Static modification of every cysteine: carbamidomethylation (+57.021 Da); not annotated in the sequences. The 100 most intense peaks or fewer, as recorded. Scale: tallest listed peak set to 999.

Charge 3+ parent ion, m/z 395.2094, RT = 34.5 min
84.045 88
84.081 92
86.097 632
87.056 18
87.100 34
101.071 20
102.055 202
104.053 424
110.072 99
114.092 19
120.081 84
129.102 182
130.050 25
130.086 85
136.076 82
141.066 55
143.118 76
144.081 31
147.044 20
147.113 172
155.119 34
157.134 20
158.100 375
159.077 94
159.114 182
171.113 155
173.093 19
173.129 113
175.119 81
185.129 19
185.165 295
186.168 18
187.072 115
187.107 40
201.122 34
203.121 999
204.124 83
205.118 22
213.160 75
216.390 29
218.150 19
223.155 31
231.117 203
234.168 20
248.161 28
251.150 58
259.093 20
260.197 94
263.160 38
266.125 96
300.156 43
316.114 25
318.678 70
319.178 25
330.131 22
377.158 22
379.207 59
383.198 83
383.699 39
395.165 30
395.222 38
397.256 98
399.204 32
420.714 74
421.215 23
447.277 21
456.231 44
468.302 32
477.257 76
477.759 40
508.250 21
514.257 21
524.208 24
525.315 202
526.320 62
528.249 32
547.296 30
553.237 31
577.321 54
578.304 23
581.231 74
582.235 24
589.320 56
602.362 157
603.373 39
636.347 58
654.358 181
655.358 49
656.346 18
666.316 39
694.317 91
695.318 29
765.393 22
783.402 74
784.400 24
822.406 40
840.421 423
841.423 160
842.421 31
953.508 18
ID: MVLGEEGAHIK
Conf.: near certain, 99%
PTMs: none | Molecular formula: C51H86N14O16S | Theoretical neutral mass: 1182.6067 Da | Share of listed intensity explained: 73% | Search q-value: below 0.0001 | Source protein: Pyruvate kinase (Esi_0349_0012, D7FYR2) | Position in protein: 229-239 | Neutral mass: 1182.606 Da
Interpreted peaks:
immonium E-H2O 84.05
immonium K-NH3 84.08
immonium L/I 86.10
immonium L/I M+1 87.10
immonium E 102.06
immonium M 104.05
immonium H 110.07
y1-H2O 129.10
y1-NH3 130.09
internal LG-CO 143.12
y1 147.11
internal GE-CO 159.08
internal LG 171.11
internal VL-CO 185.17
internal VL-CO M+1 186.17
internal GE 187.07
a2 203.12
a2 M+1 204.12
internal VL 213.16
internal HI-CO 223.16
b2 231.12
internal HI 251.15
internal EE 259.09
y2 260.20
y5(2+) 263.16
internal GAH 266.13
internal LGE 300.16
internal GEE 316.11
y6-H2O(2+) 318.68
y6-H2O(2+) M+1 319.18
internal GAHI 379.21
y7-H2O(2+) 383.20
y7-H2O(2+) M+1 383.70
internal EGAH 395.17
y3 397.26
y8(2+) 420.71
y8(2+) M+1 421.22
y9(2+) 477.26
y9(2+) M+1 477.76
y5 525.32
y5 M+1 526.32
y6-H2O 636.35
y6 654.36
y6 M+1 655.36
y7-H2O 765.39
y7 783.40
y7 M+1 784.40
y8-H2O 822.41
y8 840.42
y8 M+1 841.42
y8 M+2 842.42
y9 953.51

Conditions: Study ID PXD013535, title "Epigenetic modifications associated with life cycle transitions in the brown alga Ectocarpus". The sample material stems from Ectocarpus siliculosus. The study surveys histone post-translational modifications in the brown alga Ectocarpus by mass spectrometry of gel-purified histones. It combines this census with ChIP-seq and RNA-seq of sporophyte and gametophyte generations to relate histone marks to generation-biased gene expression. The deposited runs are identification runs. Sample details: strain: Ec32; material: histones from isolated nuclei; extract: acid-extracted histones, SDS-PAGE gel band, protease digest. Protease used: trypsin. The peptide ions were fragmented by HCD; the mass spectrometer was Q Exactive HF-X.